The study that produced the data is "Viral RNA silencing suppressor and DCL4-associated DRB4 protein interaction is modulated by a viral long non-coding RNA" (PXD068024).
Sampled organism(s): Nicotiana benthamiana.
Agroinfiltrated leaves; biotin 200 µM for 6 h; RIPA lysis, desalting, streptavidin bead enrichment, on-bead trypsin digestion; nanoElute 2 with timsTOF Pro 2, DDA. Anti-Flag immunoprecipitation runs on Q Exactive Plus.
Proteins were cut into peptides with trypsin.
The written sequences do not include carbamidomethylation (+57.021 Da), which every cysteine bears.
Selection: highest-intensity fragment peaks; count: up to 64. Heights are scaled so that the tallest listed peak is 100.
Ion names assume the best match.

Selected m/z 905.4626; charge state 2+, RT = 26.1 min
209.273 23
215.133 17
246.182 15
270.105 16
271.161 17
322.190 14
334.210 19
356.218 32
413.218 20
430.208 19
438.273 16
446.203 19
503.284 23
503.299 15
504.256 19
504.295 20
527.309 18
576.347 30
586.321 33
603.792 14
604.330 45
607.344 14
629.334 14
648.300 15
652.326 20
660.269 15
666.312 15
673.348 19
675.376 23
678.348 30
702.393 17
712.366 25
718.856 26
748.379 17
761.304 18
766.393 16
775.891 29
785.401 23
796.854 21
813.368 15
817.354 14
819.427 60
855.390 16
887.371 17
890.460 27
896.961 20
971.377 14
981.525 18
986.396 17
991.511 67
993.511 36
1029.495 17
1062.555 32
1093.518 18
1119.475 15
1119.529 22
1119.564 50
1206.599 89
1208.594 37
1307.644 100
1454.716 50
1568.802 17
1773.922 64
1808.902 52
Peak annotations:
246.182: y2
890.460: y8
991.511: y9
1062.555: y10
1119.564: y11
1206.599: y12
1307.644: y13
1454.716: y14
356.218: b3
503.284: b4
604.330: b5
819.427: b8
718.856: y14-H2O++
775.891: y15-NH3++
586.321: b5-H2O
896.961: precursor-NH3++
Putative IDs:
1. EIIFTSGATESNNISVK	0.99
Modifications: none | Calculated mass: 1808.9156 Da | Matched intensity: 41% | Bond coverage: 8 of 16 | Neutral mass: 1808.911 Da